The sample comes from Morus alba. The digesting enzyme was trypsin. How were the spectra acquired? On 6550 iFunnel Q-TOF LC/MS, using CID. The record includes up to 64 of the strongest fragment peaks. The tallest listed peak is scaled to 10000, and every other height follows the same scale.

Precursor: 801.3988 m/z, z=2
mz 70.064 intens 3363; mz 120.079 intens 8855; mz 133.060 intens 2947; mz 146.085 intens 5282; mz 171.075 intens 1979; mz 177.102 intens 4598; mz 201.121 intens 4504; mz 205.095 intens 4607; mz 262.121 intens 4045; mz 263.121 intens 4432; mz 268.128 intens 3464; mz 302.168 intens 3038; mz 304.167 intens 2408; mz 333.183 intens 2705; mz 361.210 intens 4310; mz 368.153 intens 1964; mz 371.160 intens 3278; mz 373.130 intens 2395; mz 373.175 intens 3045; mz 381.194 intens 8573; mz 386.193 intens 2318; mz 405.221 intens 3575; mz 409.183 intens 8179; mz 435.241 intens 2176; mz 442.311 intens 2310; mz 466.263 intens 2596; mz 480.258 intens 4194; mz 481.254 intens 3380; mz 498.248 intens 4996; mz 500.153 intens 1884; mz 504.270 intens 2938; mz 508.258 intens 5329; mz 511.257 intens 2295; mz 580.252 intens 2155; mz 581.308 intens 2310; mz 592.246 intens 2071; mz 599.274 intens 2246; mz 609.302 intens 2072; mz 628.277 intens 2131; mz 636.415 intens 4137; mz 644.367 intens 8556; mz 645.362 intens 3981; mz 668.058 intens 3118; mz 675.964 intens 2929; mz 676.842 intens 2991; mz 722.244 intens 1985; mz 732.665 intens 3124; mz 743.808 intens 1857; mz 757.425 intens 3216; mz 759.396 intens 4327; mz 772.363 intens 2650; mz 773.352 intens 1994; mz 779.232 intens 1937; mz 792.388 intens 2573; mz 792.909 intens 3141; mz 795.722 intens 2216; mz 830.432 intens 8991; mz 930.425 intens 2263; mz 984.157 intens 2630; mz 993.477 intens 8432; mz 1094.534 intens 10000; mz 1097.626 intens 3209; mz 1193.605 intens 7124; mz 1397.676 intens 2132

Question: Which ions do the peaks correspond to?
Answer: 361.210 y3 +VDK, 644.367 y6 +PSV, 759.396 y7 +D, 830.432 y8 +A, 993.477 y9 +Y, 1094.534 y10 +T, 1193.605 y11 +V, 1397.676 y13 +GF, 205.095 b2 +GF, 262.121 b3 +G, 409.183 b4 +F, 508.258 b5 +V, 609.302 b6 +T, 772.363 b7 +Y, 177.102 a2, 381.194 a4, 480.258 a5, 581.308 a6, 792.388 prec-H2O 2+, 304.167 internal GFV, 511.257 internal FVTY, 70.064 imm. P, 120.079 imm. F

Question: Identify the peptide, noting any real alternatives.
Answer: {"GFGFVTYADPSVVDK": "very strong"}

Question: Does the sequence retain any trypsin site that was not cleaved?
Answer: None were missed.

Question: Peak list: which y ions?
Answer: y3, y6, y7, y8, y9, y10, y11 and y13.